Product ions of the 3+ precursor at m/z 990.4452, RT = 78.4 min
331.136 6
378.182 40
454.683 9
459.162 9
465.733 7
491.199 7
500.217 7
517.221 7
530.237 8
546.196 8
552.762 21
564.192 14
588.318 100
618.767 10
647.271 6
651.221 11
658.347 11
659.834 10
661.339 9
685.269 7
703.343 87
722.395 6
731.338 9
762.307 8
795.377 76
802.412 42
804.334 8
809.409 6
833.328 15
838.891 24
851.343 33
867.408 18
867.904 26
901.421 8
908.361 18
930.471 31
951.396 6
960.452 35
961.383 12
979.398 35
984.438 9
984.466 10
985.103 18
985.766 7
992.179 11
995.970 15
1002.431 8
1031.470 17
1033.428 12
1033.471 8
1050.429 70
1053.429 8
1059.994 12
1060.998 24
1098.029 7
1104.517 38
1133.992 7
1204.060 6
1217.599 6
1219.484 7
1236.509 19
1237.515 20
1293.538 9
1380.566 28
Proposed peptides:
- SQC(pam)C(pam)SSLGAAWGSPC(pam)TLC(pam)QVDPIC(pam)GK (confidence 0.99)
Chemical formula: C122H197N35O41S5 | Precursor error: +4.3 ppm | Explained intensity: 78% | Bonds covered: 17 of 25 | Protein: Fibrillin-1 (FBN1, P35555) | Protein's organism: Homo sapiens | Observed mass: 2968.314 Da | Order not fixed by the main ion series: S1-C4, S6-L7, P14-C15, P22-I23, C24-K26
Fragment matches:
* 378.182 = y3
* 588.318 = y5
* 703.343 = y6
* 802.412 = y7
* 930.471 = y8
* 465.733 = y8^2+
* 1104.517 = y9
* 552.762 = y9^2+
* 1217.599 = y10
* 659.834 = y11^2+
* 795.377 = y13^2+
* 838.891 = y14^2+
* 867.408 = y15^2+
* 960.452 = y16^2+
* 995.970 = y17^2+
* 1031.470 = y18^2+
* 1059.994 = y19^2+
* 564.192 = b4
* 651.221 = b5
* 851.343 = b7
* 908.361 = b8
* 979.398 = b9
* 1050.429 = b10
* 1236.509 = b11
* 1293.538 = b12
* 1380.566 = b13
* 833.328 = b7-H2O
* 961.383 = b9-H2O
* 1219.484 = b11-NH3
* 951.396 = a9
* 984.438 = precursor-H2O^3+
* 500.217 = internal DPIC(pam)
* 867.904 = y15^2+ isotope
* 1237.515 = b11 isotope

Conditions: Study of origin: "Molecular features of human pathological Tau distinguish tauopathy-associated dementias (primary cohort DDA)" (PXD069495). Taxonomy: Homo sapiens. Experimental condition: material: cerebral cortex; clinical group: Alzheimer disease; extract: sarkosyl-insoluble fraction. Proteolysis was carried out with trypsin. The instrument in this experiment was timsTOF Pro.